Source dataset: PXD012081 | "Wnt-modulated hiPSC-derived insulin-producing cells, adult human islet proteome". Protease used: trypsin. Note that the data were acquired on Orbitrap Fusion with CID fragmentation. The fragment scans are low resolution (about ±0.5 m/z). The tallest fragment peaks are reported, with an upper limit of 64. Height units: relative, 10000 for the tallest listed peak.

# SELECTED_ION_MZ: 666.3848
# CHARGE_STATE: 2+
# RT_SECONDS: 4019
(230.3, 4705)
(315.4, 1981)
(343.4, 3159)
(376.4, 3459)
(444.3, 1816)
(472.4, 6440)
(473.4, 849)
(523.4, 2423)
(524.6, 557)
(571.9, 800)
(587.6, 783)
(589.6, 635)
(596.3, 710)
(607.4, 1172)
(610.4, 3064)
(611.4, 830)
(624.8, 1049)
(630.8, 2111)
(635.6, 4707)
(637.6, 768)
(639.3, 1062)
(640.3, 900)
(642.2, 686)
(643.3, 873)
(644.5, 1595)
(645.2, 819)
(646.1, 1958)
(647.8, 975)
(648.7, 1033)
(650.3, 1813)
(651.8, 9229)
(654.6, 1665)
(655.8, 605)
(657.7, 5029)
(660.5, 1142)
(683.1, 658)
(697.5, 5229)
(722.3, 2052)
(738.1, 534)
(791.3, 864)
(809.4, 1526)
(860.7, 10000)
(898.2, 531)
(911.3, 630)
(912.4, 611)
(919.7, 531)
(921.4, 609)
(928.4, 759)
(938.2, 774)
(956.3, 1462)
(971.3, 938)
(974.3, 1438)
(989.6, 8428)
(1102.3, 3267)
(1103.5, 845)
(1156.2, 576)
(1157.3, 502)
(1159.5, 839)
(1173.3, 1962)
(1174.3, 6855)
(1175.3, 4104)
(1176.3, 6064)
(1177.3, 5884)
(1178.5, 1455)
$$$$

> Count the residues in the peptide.
The peptide is 7 residues long.

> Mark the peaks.
376.4 = y1, 523.4 = y2, 610.4 = y3, 697.5 = y4, 860.7 = y5, 989.6 = y6, 343.4 = b1, 472.4 = b2, 635.6 = b3, 722.3 = b4, 809.4 = b5, 315.4 = a1, 444.3 = a2, 607.4 = a3, 657.7 = precursor-H2O++, 473.4 = b2 13C, 524.6 = y2 13C, 611.4 = y3 13C

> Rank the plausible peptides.
[TMT6plex]-LEYSSFK[TMT6plex]
Match probability: 0.99

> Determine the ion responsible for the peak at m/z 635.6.
The identity of the m/z 635.6 peak is b3: the first 3 residues (LEY), charge 1+.

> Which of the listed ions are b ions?
b1, b2, b3, b4 and b5.

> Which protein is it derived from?
Kinesin-like protein KIF15 (KIF15, Q9NS87), residues 819 to 825.

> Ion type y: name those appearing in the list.
y1, y2, y3, y4, y5 and y6.